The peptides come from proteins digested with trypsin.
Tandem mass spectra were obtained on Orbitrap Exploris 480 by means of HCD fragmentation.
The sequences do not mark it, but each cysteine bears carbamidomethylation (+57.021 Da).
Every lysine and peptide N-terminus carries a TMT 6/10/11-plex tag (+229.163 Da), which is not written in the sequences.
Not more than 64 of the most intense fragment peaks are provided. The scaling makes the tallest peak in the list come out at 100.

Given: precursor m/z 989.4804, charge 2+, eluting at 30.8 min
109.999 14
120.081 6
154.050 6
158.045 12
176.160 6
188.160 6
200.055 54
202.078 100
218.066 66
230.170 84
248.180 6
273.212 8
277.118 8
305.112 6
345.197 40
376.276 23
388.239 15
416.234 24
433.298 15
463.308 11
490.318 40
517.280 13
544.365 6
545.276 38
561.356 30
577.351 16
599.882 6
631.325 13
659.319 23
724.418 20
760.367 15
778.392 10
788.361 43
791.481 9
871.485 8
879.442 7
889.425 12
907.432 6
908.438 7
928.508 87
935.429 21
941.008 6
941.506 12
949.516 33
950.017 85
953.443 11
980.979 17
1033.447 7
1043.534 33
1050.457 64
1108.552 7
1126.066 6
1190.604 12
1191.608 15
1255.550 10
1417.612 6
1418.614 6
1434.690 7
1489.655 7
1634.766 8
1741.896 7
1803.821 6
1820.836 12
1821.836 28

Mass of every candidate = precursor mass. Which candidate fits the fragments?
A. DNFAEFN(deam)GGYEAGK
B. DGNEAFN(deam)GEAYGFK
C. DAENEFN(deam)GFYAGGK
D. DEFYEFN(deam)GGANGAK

C: DAENEFN(deam)GFYAGGK. Matched b and y ions by option: 5 for A, 2 for B, 17 for C and 2 for D.

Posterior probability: 99%
Ion assignments:
m/z 928.508: y7+
m/z 230.170: intact tag
m/z 1050.457: b7+
m/z 788.361: b5+
m/z 490.318: y3+
m/z 345.197: b1+
m/z 545.276: b3+
m/z 1043.534: y8+
m/z 561.356: y4+
m/z 416.234: b2+
m/z 376.276: y1+
m/z 659.319: b4+
m/z 935.429: b6+
m/z 724.418: y5+
m/z 433.298: y2+
m/z 388.239: a2+
m/z 760.367: a5+
m/z 1191.608: y9+ isotope
m/z 517.280: a3+
m/z 631.325: a4+
m/z 1190.604: y9+
m/z 871.485: y6+
m/z 277.118: internal EF
m/z 908.438: a6+ isotope
m/z 907.432: a6+
m/z 120.081: F immonium
m/z 1418.614: b10+ isotope
m/z 1417.612: b10+